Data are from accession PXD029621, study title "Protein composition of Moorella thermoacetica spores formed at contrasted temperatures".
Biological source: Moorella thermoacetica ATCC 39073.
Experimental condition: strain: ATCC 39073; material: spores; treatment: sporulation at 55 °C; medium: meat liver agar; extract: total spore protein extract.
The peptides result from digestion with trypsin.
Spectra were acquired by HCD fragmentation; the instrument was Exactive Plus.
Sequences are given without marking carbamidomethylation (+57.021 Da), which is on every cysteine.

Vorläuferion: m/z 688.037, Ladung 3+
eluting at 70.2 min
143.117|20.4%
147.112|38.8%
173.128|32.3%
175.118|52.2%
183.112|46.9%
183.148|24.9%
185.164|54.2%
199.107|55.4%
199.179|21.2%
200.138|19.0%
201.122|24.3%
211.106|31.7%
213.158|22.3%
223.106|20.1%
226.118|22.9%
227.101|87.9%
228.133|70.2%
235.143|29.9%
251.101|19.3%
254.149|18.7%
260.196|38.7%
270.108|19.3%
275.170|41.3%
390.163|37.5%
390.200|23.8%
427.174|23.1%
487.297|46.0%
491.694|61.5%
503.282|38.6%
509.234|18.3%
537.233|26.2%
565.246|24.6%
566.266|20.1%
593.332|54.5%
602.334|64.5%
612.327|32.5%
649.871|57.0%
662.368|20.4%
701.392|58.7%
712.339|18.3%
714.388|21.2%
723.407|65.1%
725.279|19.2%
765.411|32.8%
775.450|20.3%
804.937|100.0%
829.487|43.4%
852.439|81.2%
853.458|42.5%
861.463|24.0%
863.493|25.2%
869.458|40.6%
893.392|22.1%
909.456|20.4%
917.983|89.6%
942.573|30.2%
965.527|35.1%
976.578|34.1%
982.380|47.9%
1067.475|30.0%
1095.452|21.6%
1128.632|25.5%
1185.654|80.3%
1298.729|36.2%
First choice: INPEYFLGGEIKVDLAGAR 99%
Formula: C94H148N24O28
Share of listed intensity explained: 41%
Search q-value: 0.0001
Residues whose order the peaks leave open: I1-N2, G9-E10, V13-D14, L15-A18
Fragment ions:
| m/z | ion |
|---|---|
| 175.118 | y1+ |
| 487.297 | y5+ |
| 701.392 | y7+ |
| 829.487 | y8+ |
| 942.573 | y9+ |
| 1128.632 | y11+ |
| 1185.654 | y12+ |
| 593.332 | y12++ |
| 1298.729 | y13+ |
| 649.871 | y13++ |
| 723.407 | y14++ |
| 804.937 | y15++ |
| 869.458 | y16++ |
| 917.983 | y17++ |
| 612.327 | y17+++ |
| 228.133 | b2+ |
| 211.106 | b2-NH3+ |
| 200.138 | a2+ |
| 390.163 | int(PEY) |
| 537.233 | int(PEYF) |
Likely interfering peptide: CPAHVCQELLSYVIDAGK, 3+, precursor 687.34. Ions: y1+ 147.112, y3+ 275.170, y4+ 390.200, y5+ 503.282, b6+ 725.279, y7+ 765.411, y8+ 852.439, y9+ 965.527, b8+ 982.380